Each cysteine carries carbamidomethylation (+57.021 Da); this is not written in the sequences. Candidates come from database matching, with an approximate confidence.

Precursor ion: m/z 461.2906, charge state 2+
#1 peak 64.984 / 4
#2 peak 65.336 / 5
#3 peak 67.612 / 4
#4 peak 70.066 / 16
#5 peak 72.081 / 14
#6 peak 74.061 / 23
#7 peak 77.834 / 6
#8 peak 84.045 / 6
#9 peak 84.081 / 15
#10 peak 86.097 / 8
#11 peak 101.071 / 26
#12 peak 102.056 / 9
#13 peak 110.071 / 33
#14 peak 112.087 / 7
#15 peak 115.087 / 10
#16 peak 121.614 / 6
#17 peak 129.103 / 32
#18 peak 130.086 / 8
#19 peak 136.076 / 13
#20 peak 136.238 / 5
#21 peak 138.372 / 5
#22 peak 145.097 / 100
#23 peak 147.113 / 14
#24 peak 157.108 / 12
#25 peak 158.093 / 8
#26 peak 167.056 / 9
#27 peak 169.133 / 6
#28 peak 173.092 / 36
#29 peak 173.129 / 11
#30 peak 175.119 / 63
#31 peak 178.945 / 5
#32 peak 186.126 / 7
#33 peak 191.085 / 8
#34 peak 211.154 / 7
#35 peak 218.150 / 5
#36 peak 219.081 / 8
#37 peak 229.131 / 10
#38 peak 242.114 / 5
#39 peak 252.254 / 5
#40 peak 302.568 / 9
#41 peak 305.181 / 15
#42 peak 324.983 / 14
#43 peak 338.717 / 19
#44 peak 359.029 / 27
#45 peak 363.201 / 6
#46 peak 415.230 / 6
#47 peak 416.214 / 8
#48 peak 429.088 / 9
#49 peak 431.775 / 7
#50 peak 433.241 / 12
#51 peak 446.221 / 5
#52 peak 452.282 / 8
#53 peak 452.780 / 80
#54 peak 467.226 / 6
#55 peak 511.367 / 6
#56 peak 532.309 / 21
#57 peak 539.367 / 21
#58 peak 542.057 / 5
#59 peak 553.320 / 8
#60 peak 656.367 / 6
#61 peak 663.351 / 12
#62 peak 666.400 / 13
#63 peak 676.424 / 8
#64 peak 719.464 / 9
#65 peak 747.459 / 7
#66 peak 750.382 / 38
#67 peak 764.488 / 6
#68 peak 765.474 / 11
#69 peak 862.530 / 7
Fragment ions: 72.081 [immonium V], 86.097 [immonium L/I], 110.071 [immonium H], 112.087 [immonium R-NH3], 157.108 [y1-H2O], 158.093 [y1-NH3], 175.119 [y1], 229.131 [y2-NH3], 338.717 [b6²⁺], 452.282 [p-H2O²⁺], 452.780 [p-NH3²⁺], 539.367 [b5], 553.320 [y5], 666.400 [y6], 676.424 [b6], 719.464 [a7], 747.459 [b7], 765.474 [y7]
Best candidate: RVIGIHAR
Chance of being right: 0.99
PTMs: none; Formula: C40H72N16O9; Precursor mass error: -0.2 ppm; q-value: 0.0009; From protein: ABC transporter domain-containing protein (ASPBRDRAFT_29354, A0A1L9UKX1); Protein positions: 819-826; Species: Aspergillus brasiliensis; Precursor neutral mass: 920.567 Da; Residues whose order the peaks leave open: G4-I5
Another precursor seems to contribute: TASMVQSAK [z=2] - 147.113 [y1], 173.092 [b2], 218.150 [y2], 305.181 [y3], 433.241 [y4], 532.309 [y5], 663.351 [y6], 750.382 [y7]

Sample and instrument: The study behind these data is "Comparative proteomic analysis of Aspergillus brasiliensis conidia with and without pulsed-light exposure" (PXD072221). Organism: Aspergillus brasiliensis CBS 101740. Sample conditions: strain: CBS 101740; material: conidia; treatment: untreated control; dose: 0 J/cm2. Digestion protease: trypsin. Mass spectrometer: Q Exactive HF.